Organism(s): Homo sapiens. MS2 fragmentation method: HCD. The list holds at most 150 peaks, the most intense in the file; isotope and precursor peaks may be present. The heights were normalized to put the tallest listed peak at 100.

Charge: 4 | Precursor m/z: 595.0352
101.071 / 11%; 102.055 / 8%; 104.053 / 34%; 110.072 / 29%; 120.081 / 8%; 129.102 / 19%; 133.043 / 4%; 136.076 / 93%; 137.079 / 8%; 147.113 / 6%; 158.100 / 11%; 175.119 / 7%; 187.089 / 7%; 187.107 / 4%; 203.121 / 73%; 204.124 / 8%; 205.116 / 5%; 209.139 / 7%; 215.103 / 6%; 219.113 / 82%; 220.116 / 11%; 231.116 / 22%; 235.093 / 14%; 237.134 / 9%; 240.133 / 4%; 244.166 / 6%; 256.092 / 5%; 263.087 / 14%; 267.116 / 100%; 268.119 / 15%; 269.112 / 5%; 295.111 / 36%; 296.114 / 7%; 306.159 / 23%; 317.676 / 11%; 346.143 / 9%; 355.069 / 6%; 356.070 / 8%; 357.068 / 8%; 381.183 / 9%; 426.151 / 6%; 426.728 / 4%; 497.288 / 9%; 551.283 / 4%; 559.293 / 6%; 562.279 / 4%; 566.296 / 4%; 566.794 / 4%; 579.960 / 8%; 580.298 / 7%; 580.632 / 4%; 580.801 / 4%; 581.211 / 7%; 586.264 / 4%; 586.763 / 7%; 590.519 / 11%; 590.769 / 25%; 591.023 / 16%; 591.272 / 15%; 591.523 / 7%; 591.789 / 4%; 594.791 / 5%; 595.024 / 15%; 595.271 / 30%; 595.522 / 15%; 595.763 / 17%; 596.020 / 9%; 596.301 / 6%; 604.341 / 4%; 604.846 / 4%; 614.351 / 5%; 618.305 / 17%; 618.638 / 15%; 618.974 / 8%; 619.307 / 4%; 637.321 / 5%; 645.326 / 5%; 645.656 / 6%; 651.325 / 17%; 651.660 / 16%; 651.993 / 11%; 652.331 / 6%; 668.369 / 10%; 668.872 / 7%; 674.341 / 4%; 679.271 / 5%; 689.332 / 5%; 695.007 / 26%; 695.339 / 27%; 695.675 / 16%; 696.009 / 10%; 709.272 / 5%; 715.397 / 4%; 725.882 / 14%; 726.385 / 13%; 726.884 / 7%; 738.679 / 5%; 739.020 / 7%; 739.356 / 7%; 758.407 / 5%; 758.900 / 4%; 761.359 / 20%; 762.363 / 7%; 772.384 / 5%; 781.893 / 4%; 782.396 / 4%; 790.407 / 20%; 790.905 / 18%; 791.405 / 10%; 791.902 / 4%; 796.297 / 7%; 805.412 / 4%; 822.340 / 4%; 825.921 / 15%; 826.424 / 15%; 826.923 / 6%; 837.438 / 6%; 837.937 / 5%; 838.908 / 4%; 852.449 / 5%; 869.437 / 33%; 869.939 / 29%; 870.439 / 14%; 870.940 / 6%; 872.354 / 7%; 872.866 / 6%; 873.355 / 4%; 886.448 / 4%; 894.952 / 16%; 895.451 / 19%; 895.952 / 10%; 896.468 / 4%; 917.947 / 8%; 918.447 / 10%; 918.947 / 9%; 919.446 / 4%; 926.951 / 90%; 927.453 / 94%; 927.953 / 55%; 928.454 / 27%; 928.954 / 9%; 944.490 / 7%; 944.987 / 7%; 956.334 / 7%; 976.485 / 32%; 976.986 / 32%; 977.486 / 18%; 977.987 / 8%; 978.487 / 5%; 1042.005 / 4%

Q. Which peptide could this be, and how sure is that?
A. YMMVDSAEDQ[+0.9840]KIHRPMAPKE [fairly confident]

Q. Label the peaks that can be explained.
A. 102.055 Imm-E, 104.053 Imm-M, 110.072 Imm-H, 136.076 Imm-Y, 137.079 Imm-Y 13C, 187.107 y3^2+, 203.121 int MV-CO, 204.124 int MV-CO 13C, 215.103 int VD, 231.116 int MV, 235.093 int MM-CO, 263.087 int MM, 267.116 a2, 268.119 a2 13C, 295.111 b2, 296.114 b2 13C, 346.143 int MVD, 426.151 b3, 579.960 y15^3+, 580.298 y15^3+ 13C, 580.632 y15^3+ 13C2, 590.769 prec-NH3^4+, 591.023 prec-NH3^4+ 13C, 591.272 prec-NH3^4+ 13C2, 591.523 prec-NH3^4+ 13C3, 618.305 y16^3+, 618.638 y16^3+ 13C, 618.974 y16^3+ 13C2, 619.307 y16^3+ 13C3, 651.325 y17^3+, 651.660 y17^3+ 13C, 651.993 y17^3+ 13C2, 652.331 y17^3+ 13C3, 668.369 y11^2+, 668.872 y11^2+ 13C, 695.007 y18^3+, 695.339 y18^3+ 13C, 695.675 y18^3+ 13C2, 696.009 y18^3+ 13C3, 709.272 b6-H2O, 725.882 y12^2+, 726.385 y12^2+ 13C, 726.884 y12^2+ 13C2, 738.679 y19^3+, 739.020 y19^3+ 13C, 739.356 y19^3+ 13C2, 781.893 y13-NH3^2+, 782.396 y13-NH3^2+ 13C, 790.407 y13^2+, 790.905 y13^2+ 13C, 791.405 y13^2+ 13C2, 791.902 y13^2+ 13C3, 825.921 y14^2+, 826.424 y14^2+ 13C, 826.923 y14^2+ 13C2, 869.437 y15^2+, 869.939 y15^2+ 13C, 870.439 y15^2+ 13C2, 870.940 y15^2+ 13C3, 917.947 y16-H2O^2+, 918.447 y16-NH3^2+, 918.947 y16-NH3^2+ 13C, 919.446 y16-NH3^2+ 13C2, 926.951 y16^2+, 927.453 y16^2+ 13C, 927.953 y16^2+ 13C2, 928.454 y16^2+ 13C3, 976.485 y17^2+, 976.986 y17^2+ 13C, 977.486 y17^2+ 13C2, 977.987 y17^2+ 13C3, 1042.005 y18^2+

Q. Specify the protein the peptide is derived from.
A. CUE domain-containing protein 2 (CUEDC2, Q9H467), residues 220 to 239.

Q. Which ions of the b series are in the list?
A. b2 and b3.

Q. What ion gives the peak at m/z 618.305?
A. At m/z 618.305 the ion is y16^3+, which denotes the last 16 residues (DSAEDQKIHRPMAPKE), charge 3+.

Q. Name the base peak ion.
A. Peak m/z 267.116 -> a2: the first 2 residues (YM), charge 1+, minus CO.